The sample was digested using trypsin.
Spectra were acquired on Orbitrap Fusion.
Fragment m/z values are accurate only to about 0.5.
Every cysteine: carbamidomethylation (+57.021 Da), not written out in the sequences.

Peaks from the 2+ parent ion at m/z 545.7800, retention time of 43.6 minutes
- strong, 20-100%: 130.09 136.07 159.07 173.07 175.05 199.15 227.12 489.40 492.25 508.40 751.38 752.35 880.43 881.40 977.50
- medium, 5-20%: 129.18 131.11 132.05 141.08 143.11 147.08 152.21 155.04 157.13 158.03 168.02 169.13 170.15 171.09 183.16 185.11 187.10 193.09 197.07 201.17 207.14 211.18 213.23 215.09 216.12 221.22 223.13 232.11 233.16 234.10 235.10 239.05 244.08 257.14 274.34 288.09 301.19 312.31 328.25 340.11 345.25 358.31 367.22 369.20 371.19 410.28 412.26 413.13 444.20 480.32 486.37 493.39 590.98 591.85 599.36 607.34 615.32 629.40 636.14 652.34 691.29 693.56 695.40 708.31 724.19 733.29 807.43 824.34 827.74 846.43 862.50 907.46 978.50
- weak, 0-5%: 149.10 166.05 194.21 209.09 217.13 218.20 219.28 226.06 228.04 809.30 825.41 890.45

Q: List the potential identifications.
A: LPEGSDFAVR
ID confidence: confident, 99%

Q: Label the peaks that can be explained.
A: {"y1 +R": 175.05, "y2 +V": 274.34, "y3 +A": 345.25, "y4 +F": 492.25, "y5 +D": 607.34, "y7 +GS": 751.38, "y8 +E": 880.43, "y9 +P": 977.50, "y9++": 489.40, "b2 +LP": 211.18, "b3 +E": 340.11, "b6 +GSD": 599.36, "y1-H2O": 157.13, "y2-NH3": 257.14, "y3-NH3": 328.25, "y7-H2O": 733.29, "b2-H2O": 193.09, "a2": 183.16, "a4": 369.20, "y4 isotope": 493.39, "y7 isotope": 752.35, "y8 isotope": 881.40, "y9 isotope": 978.50}